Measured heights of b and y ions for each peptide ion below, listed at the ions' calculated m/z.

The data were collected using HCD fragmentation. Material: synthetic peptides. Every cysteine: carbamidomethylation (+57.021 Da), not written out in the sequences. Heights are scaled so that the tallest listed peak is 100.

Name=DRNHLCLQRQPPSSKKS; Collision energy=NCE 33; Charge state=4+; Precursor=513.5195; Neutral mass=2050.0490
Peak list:
106.0499/89.7% "y1"
234.1448/28.2% "y2"
262.1222/35.9% "b4(2+)"
318.6642/25.6% "b5(2+)"
362.2398/2.6% "y3"
365.7083/7.7% "y7(2+)"
386.1783/7.7% "b3"
398.5367/12.8% "b9(3+)"
398.6796/20.5% "b6(2+)"
441.2229/35.9% "b10(3+)"
473.5739/10.3% "b11(3+)"
510.2803/7.7% "y13(3+)"
523.2372/100.0% "b4"
534.9354/2.6% "b13(3+)"
536.3038/5.1% "y5"
563.9461/2.6% "b14(3+)"
571.8174/7.7% "y10(2+)"
597.3015/23.1% "b9(2+)"
606.6444/20.5% "b15(3+)"
628.3595/17.9% "y11(2+)"
633.3566/12.8% "y6"
636.3212/10.3% "b5"
661.3307/38.5% "b10(2+)"
708.3748/41.0% "y12(2+)"
709.8571/2.6% "b11(2+)"
730.4094/10.3% "y7"
764.9169/7.7% "y13(2+)"
801.8995/10.3% "b13(2+)"
845.4155/15.4% "b14(2+)"
909.4630/5.1% "b15(2+)"

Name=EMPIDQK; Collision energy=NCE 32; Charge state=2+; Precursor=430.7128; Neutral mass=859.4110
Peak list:
147.1128/12.0% "y1"
261.0904/6.0% "b2"
275.1714/44.0% "y2"
300.6712/68.0% "y5(2+)"
390.1983/50.0% "y3"
503.2824/29.0% "y4"
600.3351/100.0% "y5"

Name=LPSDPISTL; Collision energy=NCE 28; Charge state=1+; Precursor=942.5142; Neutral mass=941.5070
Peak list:
211.1441/23.0% "b2"
298.1761/18.0% "b3"
320.1816/8.0% "y3"
413.2031/65.0% "b4"
433.2657/1.0% "y4"
510.2558/46.0% "b5"
530.3184/100.0% "y5"
623.3399/74.0% "b6"
645.3454/10.0% "y6"
710.3719/27.0% "b7"
732.3774/2.0% "y7"
811.4196/23.0% "b8"
829.4302/33.0% "y8"